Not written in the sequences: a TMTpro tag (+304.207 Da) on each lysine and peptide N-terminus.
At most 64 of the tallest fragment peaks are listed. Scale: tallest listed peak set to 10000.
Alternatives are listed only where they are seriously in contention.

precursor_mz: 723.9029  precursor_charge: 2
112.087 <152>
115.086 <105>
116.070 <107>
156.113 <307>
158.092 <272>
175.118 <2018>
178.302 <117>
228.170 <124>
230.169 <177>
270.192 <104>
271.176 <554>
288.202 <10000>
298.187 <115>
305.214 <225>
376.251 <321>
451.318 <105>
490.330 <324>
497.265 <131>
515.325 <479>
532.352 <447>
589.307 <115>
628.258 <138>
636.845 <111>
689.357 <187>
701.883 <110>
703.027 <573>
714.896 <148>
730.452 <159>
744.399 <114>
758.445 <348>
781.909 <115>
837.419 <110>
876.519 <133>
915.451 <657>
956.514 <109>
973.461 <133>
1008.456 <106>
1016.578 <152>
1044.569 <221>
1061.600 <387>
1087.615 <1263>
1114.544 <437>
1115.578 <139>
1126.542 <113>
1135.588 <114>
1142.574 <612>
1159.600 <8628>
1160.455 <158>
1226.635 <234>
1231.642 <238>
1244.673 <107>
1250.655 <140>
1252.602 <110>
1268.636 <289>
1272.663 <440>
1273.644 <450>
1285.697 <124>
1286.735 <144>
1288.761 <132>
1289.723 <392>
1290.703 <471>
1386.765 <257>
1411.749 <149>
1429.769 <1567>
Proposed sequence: ARPETNADLR [0.98]
Modifications: only the fixed ones | Elemental formula: C54[13C]7H104N18[15N]2O20 | Backbone bonds with an ion: 6 of 9 | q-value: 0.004 | Protein: Nectin-2 (Nectin2, P32507) | Position in protein: 103-112 | Protein's organism: Mus musculus | Order taken from the database: P3-E4, T5-A7
Assignments: imm. R-NH3 112.09 | y1-NH3 158.09 | y1 175.12 | y2-H2O 270.19 | y2-NH3 271.18 | y2 288.20 | intact tag 305.21 | b1 376.25 | b2-NH3 515.33 | b2 532.35 | PETNAD internal 628.26 | b9 2+ 636.85 | y6 689.36 | parent-H2O 2+ 714.90 | a4 730.45 | b4 758.45 | y8 915.45 | b6-NH3 956.51 | a7 1016.58 | b7 1044.57 | b8-NH3 1142.57 | b8 1159.60

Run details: The biological source of the sample is Mus musculus. Recorded for this sample: strain: C57BL/6J; genotype: wild type; mixed in run: ages 6, 15, 24 and 30 months. Peptides were produced with trypsin as the protease. Analysis was carried out on Orbitrap Fusion Lumos.